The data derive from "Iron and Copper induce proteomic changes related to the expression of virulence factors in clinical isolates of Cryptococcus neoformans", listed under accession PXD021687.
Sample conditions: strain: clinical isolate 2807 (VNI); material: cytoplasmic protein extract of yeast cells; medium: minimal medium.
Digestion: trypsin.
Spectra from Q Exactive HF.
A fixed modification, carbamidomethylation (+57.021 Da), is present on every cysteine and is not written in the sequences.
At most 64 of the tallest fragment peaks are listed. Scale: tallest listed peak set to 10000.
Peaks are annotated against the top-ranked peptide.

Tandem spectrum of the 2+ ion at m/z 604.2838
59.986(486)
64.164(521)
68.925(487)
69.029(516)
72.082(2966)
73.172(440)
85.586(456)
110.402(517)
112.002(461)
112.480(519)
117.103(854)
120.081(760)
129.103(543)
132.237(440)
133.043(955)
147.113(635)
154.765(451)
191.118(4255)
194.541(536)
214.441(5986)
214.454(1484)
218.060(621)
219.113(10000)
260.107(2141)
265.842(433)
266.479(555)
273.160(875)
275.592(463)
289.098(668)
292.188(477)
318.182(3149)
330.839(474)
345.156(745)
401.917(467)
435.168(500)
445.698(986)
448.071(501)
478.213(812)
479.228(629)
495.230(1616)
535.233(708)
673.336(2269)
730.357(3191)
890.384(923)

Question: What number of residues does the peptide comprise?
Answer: The peptide is 11 residues long.

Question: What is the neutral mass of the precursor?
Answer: Evaluating 2 × (m/z − 1.00728) gives 1206.553 Da.

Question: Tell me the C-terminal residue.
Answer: Lysine, written K.

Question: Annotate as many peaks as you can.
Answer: 219.113: b2, 191.118: a2, 730.357: y7, 318.182: b3, 72.082: imm. V, 673.336: y6, 260.107: internal VC, 495.230: y9^2, 445.698: y8^2, 133.043: imm. C(cam), 890.384: y8, 478.213: b4, 120.081: imm. F, 535.233: b5, 147.113: y1, 479.228: y4, 218.060: internal CG, 129.103: y1-H2O

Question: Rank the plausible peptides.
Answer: AFVCGPPGQM(+15.99)K [99%]